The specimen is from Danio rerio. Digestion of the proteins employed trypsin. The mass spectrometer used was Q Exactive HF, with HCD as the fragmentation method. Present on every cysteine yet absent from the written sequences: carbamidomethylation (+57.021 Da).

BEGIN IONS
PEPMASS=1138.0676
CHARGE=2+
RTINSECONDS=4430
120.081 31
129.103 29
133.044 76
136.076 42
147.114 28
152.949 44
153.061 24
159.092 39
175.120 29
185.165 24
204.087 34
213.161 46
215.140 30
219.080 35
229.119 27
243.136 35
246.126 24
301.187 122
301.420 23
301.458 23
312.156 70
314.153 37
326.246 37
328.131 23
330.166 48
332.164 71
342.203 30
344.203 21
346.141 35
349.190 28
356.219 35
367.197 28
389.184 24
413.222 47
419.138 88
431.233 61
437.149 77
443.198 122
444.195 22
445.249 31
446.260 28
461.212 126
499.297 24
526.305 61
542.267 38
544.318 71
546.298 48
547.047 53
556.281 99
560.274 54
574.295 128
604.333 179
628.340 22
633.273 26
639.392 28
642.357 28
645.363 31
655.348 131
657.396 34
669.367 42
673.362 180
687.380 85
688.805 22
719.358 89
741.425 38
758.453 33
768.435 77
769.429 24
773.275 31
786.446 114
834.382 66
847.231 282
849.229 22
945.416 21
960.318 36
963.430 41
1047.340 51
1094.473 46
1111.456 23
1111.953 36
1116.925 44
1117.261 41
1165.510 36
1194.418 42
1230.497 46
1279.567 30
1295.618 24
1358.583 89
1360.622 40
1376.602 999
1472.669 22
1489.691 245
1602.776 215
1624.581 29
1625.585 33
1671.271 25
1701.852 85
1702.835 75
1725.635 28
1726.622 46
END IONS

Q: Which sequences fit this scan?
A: ELSMLVLLPNAMEDDGTGLEK - 99%

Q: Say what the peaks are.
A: 1376.602 -> y13 | 1489.691 -> y14 | 1602.776 -> y15 | 673.362 -> b6 | 604.333 -> y6 | 655.348 -> b6-H2O | 574.295 -> b5 | 461.212 -> b4 | 443.198 -> b4-H2O | 786.446 -> b7 | 556.281 -> b5-H2O | 719.358 -> y7 | 1358.583 -> y13-H2O | 1701.852 -> y16 | 768.435 -> b7-H2O | 332.164 -> internal LSM | 312.156 -> b3-H2O | 834.382 -> y8 | 431.233 -> internal SMLV | 546.298 -> a5 | 330.166 -> b3 | 213.161 -> internal LV | 1094.473 -> y10 | 963.430 -> y9 | 326.246 -> internal LVL | 314.153 -> internal LSM-H2O | 1165.510 -> y11 | 219.080 -> internal SM | 243.136 -> b2 | 758.453 -> a7 | 645.363 -> a6 | 445.249 -> internal LSML | 215.140 -> a2 | 1279.567 -> y12 | 129.103 -> y1-H2O | 446.260 -> y4 | 147.114 -> y1 | 185.165 -> internal LV-CO | 688.805 -> y13²⁺ | 1472.669 -> y14-NH3 | 344.203 -> internal MLV | 945.416 -> y9-H2O

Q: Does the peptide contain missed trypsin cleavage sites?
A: No, none.

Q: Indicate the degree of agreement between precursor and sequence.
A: Calc. m/z 1138.0634, error +3.7 ppm.

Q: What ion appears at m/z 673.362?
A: Peak m/z 673.362 -> b6: the first 6 residues (ELSMLV), charge 1+.

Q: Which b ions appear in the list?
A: b2, b3, b4, b5, b6 and b7.